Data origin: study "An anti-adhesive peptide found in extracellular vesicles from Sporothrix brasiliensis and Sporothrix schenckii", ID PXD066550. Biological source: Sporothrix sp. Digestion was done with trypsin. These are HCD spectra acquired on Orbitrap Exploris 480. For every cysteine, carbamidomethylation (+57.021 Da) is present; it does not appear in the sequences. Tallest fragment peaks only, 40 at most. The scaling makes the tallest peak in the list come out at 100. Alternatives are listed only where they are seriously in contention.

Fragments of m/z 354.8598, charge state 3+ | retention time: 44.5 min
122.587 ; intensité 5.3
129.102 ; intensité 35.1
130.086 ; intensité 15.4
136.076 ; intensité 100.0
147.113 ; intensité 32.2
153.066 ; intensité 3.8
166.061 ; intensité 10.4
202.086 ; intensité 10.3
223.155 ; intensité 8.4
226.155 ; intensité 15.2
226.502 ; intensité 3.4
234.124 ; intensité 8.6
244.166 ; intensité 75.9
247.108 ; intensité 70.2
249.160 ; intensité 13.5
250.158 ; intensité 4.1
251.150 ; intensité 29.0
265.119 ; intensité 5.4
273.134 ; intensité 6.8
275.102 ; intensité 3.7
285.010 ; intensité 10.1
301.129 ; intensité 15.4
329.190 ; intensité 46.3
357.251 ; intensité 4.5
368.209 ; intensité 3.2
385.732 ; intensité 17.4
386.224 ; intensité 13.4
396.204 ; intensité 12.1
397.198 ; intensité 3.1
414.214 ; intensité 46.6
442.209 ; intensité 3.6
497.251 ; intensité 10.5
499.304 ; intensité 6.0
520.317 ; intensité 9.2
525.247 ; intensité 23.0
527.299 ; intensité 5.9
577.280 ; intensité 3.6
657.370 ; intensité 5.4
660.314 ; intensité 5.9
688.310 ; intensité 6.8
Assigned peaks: 147.113 (y1) | 244.166 (y2) | 122.587 (y2(2+)) | 357.251 (y3) | 520.317 (y4) | 657.370 (y5) | 329.190 (y5(2+)) | 385.732 (y6(2+)) | 129.102 (y1-H2O) | 130.086 (y1-NH3) | 226.155 (y2-H2O) | 275.102 (b2-H2O) | 525.247 (b4-H2O) | 688.310 (b5-H2O) | 265.119 (a2) | 223.155 (internal LH-CO) | 251.150 (internal LH) | 273.134 (internal HY-CO) | 301.129 (internal HY) | 414.214 (internal YLH) | 527.299 (internal LHYI) | 577.280 (internal YLHY) | 136.076 (immonium Y)
Sequence: EYLHYIPK
Confidence: 0.99
Calculated monoisotopic mass: 1061.5546 Da
Residues the ladder does not order: E1-Y2